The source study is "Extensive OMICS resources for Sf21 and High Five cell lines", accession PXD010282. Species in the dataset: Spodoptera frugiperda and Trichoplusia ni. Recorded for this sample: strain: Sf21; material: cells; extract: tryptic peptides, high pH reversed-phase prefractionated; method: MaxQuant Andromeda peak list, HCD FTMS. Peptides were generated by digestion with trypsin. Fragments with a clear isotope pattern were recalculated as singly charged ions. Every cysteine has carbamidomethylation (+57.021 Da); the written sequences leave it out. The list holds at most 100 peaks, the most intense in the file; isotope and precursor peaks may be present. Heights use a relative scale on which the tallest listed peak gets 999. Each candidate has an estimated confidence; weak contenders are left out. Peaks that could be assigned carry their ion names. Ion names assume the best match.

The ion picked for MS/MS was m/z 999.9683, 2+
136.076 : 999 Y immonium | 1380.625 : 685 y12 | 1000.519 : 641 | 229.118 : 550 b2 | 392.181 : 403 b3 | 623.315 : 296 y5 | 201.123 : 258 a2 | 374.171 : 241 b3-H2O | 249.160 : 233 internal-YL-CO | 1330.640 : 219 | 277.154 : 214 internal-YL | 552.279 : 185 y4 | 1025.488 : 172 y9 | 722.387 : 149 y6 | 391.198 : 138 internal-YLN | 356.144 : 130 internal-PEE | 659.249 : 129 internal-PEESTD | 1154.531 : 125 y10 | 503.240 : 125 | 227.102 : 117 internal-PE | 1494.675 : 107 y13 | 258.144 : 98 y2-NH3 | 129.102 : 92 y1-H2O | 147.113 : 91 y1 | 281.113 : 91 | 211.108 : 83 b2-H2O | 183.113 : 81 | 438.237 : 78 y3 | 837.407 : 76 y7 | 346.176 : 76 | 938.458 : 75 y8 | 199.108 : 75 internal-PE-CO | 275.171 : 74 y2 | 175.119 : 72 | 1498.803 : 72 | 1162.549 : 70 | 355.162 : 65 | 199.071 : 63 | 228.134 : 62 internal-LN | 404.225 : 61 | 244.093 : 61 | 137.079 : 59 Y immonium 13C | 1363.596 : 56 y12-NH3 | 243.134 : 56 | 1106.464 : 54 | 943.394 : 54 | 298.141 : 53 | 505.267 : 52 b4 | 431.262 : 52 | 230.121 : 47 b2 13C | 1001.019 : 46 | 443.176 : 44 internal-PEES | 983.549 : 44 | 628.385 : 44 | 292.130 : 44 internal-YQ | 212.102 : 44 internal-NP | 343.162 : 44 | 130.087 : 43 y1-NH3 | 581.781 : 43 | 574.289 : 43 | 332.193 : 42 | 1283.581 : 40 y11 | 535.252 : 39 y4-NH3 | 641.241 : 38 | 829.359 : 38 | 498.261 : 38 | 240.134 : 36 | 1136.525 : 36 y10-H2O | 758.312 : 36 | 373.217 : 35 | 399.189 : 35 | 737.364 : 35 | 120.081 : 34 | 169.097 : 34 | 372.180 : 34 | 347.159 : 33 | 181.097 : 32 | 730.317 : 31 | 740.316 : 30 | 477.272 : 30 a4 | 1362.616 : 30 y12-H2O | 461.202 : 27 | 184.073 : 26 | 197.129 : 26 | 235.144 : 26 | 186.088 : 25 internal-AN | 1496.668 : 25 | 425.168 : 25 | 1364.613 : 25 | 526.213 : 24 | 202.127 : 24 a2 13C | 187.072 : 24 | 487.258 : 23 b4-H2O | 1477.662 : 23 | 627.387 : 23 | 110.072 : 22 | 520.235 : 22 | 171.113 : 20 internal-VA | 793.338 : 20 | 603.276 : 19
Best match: EVYLNPEESTDVANYQK (0.99)
Modified residues: none
Elemental formula: C87H131N21O33
Monoisotopic mass: 1997.9218 Da
Intensity explained: 68%
Bond coverage: 15 of 16
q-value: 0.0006